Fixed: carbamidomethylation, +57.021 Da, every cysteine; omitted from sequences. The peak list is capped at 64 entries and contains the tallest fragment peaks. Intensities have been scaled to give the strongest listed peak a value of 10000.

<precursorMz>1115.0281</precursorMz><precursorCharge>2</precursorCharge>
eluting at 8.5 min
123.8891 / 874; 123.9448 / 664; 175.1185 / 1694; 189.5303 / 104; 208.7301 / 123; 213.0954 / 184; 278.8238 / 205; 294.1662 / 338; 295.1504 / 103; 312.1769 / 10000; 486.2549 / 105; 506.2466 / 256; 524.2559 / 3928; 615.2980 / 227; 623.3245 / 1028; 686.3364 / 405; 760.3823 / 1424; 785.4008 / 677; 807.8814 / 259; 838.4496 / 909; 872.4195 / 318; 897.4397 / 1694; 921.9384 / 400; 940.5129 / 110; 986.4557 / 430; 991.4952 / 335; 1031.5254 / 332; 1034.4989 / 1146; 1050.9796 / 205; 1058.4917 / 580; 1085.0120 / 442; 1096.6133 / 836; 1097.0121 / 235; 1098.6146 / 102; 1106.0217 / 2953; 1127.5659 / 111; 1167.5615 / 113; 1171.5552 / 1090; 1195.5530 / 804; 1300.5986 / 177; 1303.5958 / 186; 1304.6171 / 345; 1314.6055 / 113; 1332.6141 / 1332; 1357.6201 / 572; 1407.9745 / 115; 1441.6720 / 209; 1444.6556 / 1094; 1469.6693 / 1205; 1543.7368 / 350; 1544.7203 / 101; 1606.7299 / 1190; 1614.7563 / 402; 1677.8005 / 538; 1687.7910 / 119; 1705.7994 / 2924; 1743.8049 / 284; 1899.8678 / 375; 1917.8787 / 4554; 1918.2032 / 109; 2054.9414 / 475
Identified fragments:
312.1769	y2
1917.8787	b17
524.2559	y4
1106.0217	parent-H2O^2+
1705.7994	b15
175.1185	y1
897.4397	y7
760.3823	y6
1332.6141	b12
1469.6693	b13
1606.7299	b14
1034.4989	y8
1444.6556	y12
1171.5552	y9
623.3245	y5
1195.5530	b11
785.4008	b7
1058.4917	b10
1357.6201	y11
1677.8005	a15
2054.9414	b18
986.4557	y17^2+
686.3364	b6
1614.7563	y14
921.9384	y16^2+
1899.8678	b17-H2O
1304.6171	a12
294.1662	y2-H2O
1743.8049	y15
807.8814	y14^2+
506.2466	y4-H2O
615.2980	b5
1441.6720	a13
1050.9796	y18^2+
1300.5986	y10
1687.7910	b15-H2O
1167.5615	a11
1314.6055	b12-H2O
486.2549	b4
295.1504	y2-NH3
Best hit: KEEVEAVSGEHHHHVPDHR
Confidence in the match: very high, 99%
Formula: C94H141N33O31
Mass error: -2.5 ppm
Matched intensity: 87%
From protein: Sarcoplasmic reticulum histidine-rich calcium-binding protein (HRC, P23327)
Position in protein: 326-344
Measured neutral mass: 2228.042 Da

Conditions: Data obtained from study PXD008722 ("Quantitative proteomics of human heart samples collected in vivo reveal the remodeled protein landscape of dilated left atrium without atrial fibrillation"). Biological source: Homo sapiens. Sample conditions: material: right atrium biopsy; clinical group: mitral valve regurgitation; fraction: 12. Proteins were digested with trypsin. How were the spectra acquired? On Q Exactive, using HCD.